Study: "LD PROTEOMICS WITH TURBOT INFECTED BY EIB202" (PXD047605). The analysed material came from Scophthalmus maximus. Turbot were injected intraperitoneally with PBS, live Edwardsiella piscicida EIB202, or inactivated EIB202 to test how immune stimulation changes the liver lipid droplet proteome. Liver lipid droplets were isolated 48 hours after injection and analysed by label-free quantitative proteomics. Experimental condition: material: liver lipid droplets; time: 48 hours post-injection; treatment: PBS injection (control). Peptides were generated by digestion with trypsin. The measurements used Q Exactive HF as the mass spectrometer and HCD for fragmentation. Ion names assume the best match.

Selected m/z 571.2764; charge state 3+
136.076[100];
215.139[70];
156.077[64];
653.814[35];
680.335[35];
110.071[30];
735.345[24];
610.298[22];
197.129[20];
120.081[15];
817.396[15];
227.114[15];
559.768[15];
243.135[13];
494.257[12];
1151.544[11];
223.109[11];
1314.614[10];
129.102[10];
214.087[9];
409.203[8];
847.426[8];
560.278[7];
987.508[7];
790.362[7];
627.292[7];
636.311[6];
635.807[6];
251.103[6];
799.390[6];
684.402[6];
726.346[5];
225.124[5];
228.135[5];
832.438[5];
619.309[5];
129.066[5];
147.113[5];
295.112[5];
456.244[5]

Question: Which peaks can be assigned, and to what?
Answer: imm(H) = 110.071 | imm(Y) = 136.076 | y(1) = 156.077 | a(2) = 215.139 | int. YS-CO = 223.109 | b(2)-H2O = 225.124 | y(2) = 227.114 | int. NI = 228.135 | b(2) = 243.135 | int. YS = 251.103 | y(7)²⁺ = 409.203 | y(9)²⁺ = 494.257 | y(10)²⁺ = 559.768 | y(11)²⁺ = 610.298 | y(12)²⁺ = 653.814 | y(6) = 680.335 | y(13)-H2O²⁺ = 726.346 | y(13)²⁺ = 735.345 | y(7)-H2O = 799.390 | y(7) = 817.396 | y(9) = 987.508

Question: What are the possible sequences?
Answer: EIYSTMGIHPENIAH
Confidence in the match: near certain, 99%

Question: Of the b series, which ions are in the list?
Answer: b2.